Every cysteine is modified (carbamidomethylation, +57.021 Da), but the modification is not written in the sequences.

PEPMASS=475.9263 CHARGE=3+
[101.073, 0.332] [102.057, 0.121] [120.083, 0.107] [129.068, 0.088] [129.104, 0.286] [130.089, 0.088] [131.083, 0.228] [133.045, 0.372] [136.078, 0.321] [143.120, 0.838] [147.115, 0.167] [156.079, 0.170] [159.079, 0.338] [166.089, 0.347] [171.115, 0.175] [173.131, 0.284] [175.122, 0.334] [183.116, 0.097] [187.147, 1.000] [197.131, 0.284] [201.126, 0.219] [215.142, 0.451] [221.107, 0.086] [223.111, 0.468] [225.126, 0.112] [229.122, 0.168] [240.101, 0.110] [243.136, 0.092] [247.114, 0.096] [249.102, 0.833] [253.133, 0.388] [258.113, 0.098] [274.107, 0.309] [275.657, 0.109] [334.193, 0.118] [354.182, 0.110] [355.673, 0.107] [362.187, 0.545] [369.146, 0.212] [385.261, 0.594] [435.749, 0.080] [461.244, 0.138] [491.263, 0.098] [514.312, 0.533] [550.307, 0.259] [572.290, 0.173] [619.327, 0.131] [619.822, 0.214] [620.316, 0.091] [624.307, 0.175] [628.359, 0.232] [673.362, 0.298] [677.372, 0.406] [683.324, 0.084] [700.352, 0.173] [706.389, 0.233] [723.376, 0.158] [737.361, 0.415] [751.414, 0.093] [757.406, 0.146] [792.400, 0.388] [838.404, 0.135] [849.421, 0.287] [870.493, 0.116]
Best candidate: GLQEQLENPNRK
Certainty: 0.99
Not ruled out: nothing close
Elemental formula: C59H100N20O21
Precursor mass error: +13.9 ppm
Matched intensity: 22%
Backbone bonds with an ion: 6 of 11
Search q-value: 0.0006
Measured neutral mass: 1424.757 Da
What each peak is:
  147.12 y1
  514.31 y4
  628.36 y5
  757.41 y6
  870.49 y7
  435.75 y7(2+)
  171.12 b2
  129.10 y1-H2O
  130.09 y1-NH3
  491.26 y8-NH3(2+)
  619.33 y10-H2O(2+)
  619.82 y10-NH3(2+)
  143.12 a2
  101.07 imm(Q)
  102.06 imm(E)
Probable second peptide in the scan: TGDYEPIR (2+, m/z 475.74): b2 159.08, y1 175.12, b3 274.11, y3 385.26, y5 677.37, y6 792.40, y7 849.42

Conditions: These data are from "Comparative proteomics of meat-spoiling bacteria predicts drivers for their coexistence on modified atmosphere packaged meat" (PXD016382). Sample conditions: material: bacterial cells; medium: meat simulation medium; time: exponential growth phase. Enzyme used for proteolysis: trypsin. Fragmentation by HCD; spectra measured on Q Exactive HF-X.